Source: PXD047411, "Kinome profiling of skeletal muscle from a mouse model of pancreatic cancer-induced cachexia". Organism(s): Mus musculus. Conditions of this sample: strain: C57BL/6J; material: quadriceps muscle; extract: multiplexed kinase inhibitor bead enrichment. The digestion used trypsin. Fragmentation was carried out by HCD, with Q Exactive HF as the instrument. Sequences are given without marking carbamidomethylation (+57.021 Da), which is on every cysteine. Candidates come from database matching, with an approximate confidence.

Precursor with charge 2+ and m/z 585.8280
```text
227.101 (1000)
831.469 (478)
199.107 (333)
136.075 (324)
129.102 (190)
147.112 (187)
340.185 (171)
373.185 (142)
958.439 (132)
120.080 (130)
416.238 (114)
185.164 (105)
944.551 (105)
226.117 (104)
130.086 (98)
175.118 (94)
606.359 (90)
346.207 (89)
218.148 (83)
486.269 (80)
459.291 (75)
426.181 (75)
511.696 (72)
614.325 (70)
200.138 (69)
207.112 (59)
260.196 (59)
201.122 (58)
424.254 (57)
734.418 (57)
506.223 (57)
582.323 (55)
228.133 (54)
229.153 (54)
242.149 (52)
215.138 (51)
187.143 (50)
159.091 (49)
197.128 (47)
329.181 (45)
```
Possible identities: {"PELPQFIQAK": "confident"}
Calculated monoisotopic mass: 1169.6445 Da; Cleavages seen: 8 of 9; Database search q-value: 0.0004; Measured neutral mass: 1169.641 Da; Order taken from the database: P1-E2
Annotation: 120.080 [immonium F], 129.102 [y1-H2O], 130.086 [y1-NH3], 147.112 [y1], 199.107 [a2], 200.138 [y2-H2O], 201.122 [y2-NH3], 218.148 [y2], 226.117 [int(PQ)], 227.101 [b2], 242.149 [int(IQ)], 329.181 [y3-NH3], 340.185 [b3], 346.207 [y3], 373.185 [int(PQF)], 416.238 [y7 2+], 459.291 [y4], 486.269 [int(LPQF)], 606.359 [y5], 614.325 [int(PQFIQ)], 734.418 [y6], 831.469 [y7], 944.551 [y8]